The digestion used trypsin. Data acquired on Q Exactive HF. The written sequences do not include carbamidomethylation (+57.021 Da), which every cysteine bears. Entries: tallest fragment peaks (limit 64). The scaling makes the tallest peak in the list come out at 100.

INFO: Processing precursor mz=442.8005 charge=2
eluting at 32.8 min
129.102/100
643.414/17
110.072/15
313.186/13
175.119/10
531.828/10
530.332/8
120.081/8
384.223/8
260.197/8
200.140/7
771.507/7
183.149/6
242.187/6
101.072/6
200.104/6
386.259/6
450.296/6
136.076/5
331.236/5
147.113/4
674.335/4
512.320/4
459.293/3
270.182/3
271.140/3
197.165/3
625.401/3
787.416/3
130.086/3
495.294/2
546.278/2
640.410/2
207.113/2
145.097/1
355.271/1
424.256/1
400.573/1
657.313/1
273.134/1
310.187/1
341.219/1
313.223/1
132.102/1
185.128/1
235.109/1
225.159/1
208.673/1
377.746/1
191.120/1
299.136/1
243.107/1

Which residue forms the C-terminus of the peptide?
Leucine or isoleucine, symbol L/I.

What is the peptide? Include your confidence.
IKLAQAKL
Confidence in the match: near certain, 99%

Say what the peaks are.
132.102 y1; 260.197 y2; 331.236 y3; 459.293 y4; 530.332 y5; 643.414 y6; 771.507 y7; 386.259 y7++; 242.187 b2; 355.271 b3; 625.401 b6; 313.223 y3-H2O; 377.746 y7-NH3++; 225.159 b2-NH3; 271.140 internal AQA; 313.186 internal LAQ; 384.223 internal LAQA; 101.072 Imm-Q

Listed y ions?
y1, y2, y3, y4, y5, y6 and y7.

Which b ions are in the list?
b2, b3 and b6.

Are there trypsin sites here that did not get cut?
2, C-terminal to K2 and K7.